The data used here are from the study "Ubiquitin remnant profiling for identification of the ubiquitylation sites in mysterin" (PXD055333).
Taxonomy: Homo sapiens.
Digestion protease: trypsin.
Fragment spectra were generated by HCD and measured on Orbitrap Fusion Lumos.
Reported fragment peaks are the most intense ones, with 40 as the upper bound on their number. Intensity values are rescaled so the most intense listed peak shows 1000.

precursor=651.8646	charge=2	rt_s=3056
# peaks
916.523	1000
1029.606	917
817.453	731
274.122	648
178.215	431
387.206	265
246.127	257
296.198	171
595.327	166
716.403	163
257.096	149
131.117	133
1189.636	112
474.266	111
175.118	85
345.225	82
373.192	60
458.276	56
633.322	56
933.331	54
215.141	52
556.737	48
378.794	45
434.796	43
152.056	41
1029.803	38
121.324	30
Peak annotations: 175.118 (y1), 345.225 (y3), 474.266 (y4), 716.403 (y5), 817.453 (y6), 916.523 (y7), 1029.606 (y8), 1189.636 (y9), 595.327 (y9++), 274.122 (b2), 387.206 (b3), 246.127 (a2), 373.192 (internal C(cam)IV)
Hits:
1. IC(cam)IVTK(gg)EGIR - secure
Modifications: carbamidomethylation on C2 and a diglycine remnant of ubiquitin on K6 | Chemical formula: C55H99N17O17S | Error: +1.6 ppm | Share of listed intensity explained: 77% | Backbone bonds with an ion: 8 of 9 | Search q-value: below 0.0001 | Order taken from the database: G8-I9